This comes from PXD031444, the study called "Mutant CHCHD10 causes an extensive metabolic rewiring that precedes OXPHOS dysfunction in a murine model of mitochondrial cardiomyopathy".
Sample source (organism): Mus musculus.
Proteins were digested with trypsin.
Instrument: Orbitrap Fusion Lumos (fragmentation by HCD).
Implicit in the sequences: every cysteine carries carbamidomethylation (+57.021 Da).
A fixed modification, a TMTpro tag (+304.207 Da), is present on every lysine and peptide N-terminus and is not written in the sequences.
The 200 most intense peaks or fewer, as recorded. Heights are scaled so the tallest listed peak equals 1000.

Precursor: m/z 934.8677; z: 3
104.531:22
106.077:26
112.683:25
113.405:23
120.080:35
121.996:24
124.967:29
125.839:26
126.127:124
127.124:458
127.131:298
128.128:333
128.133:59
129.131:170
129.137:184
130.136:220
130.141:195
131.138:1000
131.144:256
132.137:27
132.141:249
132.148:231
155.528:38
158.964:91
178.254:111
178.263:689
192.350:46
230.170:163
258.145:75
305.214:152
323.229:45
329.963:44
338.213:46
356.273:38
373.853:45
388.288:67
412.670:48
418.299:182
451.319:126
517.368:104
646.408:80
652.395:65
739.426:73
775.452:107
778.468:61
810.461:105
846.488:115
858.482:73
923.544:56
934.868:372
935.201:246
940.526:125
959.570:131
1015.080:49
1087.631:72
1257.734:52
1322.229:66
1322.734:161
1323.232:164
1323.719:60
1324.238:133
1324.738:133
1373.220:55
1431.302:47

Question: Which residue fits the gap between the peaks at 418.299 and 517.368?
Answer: The gap equals 99.069 and corresponds to valine (V), which has a residue mass of 99.068.

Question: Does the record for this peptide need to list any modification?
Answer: None to report.

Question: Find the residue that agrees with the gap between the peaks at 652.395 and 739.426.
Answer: The interval measures 87.031 and matches serine (S), residue mass 87.032.

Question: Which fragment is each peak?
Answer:
131.14 reporter
127.12 reporter
934.87 p³⁺
128.13 reporter
127.13 reporter
131.14 reporter
132.14 reporter
935.20 p³⁺ isotope
132.15 reporter
130.14 reporter
130.14 reporter
129.14 reporter
418.30 b1
129.13 reporter
305.21 tag ion
959.57 b6
451.32 y1
940.53 b11²⁺
126.13 reporter
846.49 b5
775.45 b4
810.46 y5
517.37 b2
646.41 b3
739.43 y4
858.48 y10²⁺
1087.63 b7
652.40 y3
778.47 y9²⁺
128.13 reporter
923.54 y6
132.14 reporter

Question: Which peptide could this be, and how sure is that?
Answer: LVEEAIQCAEKIASNSK
Assignment confidence: very high

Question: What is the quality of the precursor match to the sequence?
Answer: theoretical_mz=934.8666; error=+1.2 ppm.

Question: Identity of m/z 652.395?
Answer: The peak at m/z 652.395 is y3: the last 3 residues (NSK), charge 1+.

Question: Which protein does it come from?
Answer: Enoyl-CoA hydratase, mitochondrial (Echs1, Q8BH95), residues 218 to 234.

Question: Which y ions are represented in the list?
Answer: y1, y3, y4, y5, y6, y9 and y10.